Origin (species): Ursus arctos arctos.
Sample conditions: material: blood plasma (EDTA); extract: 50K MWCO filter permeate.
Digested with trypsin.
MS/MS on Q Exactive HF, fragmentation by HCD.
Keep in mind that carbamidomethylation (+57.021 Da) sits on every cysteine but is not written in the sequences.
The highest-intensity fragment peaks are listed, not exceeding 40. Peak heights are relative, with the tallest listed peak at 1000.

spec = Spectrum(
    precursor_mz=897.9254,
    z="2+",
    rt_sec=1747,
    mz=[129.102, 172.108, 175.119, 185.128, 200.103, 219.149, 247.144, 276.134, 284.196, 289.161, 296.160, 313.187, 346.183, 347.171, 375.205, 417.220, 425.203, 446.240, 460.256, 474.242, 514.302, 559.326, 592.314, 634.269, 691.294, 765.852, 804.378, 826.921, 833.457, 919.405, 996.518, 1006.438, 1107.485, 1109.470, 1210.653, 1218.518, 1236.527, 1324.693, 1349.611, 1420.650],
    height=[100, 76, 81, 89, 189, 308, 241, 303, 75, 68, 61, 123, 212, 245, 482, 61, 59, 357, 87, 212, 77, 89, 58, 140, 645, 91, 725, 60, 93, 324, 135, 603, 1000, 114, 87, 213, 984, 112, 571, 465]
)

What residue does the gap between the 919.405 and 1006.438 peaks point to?
The gap amounts to 87.033; the matching residue is serine (S) at residue mass 87.032.

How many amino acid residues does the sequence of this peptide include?
Peptide length = 18 residues.

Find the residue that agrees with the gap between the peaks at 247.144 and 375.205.
For a gap of 128.061, the match is glutamine (Q), with residue mass 128.059.

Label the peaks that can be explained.
y1 175.12, y3 289.16, y4 346.18, y5 417.22, y6 474.24, y7 634.27, y8 691.29, y9 804.38, y10 919.41, y11 1006.44, y12 1107.49, y13 1236.53, y14 1349.61, y15 1420.65, b2 247.14, b3 375.21, b4 446.24, b5 559.33, y13-H2O 1218.52, y16-H2O 2+ 765.85, a2 219.15, internal QA-CO 172.11, internal AL 185.13, internal QA 200.10, internal FQ 276.13, internal QAL 313.19, internal FQA 347.17, internal FQAL 460.26

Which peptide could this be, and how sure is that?
1) VFQALETSDLGCGAGGGR (high, 99%)

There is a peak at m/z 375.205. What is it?
You are looking at b3 at m/z 375.205, which corresponds to the first 3 residues (VFQ), charge 1+.

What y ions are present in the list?
y1, y3, y4, y5, y6, y7, y8, y9, y10, y11, y12, y13, y14 and y15.

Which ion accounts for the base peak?
m/z 1107.485 is labelled y12, which refers to the last 12 residues (TSDLGCGAGGGR), charge 1+.

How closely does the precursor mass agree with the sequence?
Theory gives m/z 897.9256; the error is then -0.2 ppm.